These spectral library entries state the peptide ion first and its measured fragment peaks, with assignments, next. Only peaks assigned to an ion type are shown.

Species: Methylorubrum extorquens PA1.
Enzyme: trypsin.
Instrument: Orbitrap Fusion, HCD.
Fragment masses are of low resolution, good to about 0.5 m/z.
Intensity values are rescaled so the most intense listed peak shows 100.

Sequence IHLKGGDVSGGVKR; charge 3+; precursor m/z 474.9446
110.2 15 imm H
175.2 34 y1
223.2 22 a2
251.1 100 b2
302.3 74 y6++
352.0 30 y7++
361.3 26 b7++
364.3 35 b3
409.4 12 y8++
437.8 90 y9++
466.4 50 y10++
469.0 32 parent-H2O+++
516.4 55 y5
517.4 25 y5 13C
530.5 88 y11++
585.4 21 y6-H2O
586.9 47 y12++
603.4 76 y6
604.4 25 y6 13C
721.5 21 b7
931.5 56 y10
932.6 27 y10 13C
Match confidence: 99%

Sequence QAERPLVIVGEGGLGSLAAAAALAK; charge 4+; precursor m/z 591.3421
398.0 19 b7++
402.4 10 y4
473.4 17 y5
544.5 45 y6
586.0 22 y14++
615.5 100 y7
625.6 31 b12++
653.8 33 b13++
686.6 71 y8
794.6 13 b7
799.6 12 y9
886.6 15 y10
943.8 19 y11
Match confidence: 99%

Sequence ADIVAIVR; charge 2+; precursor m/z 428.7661
158.0 7 y1-NH3
159.1 7 a2
175.2 34 y1
187.0 14 b2
257.2 24 y2-NH3
272.1 38 a3
274.1 5 y2
300.1 19 b3
387.0 23 y3
458.3 100 y4
459.3 12 y4 13C
557.4 95 y5
558.4 20 y5 13C
670.5 23 y6
671.4 5 y6 13C
Match confidence: 98%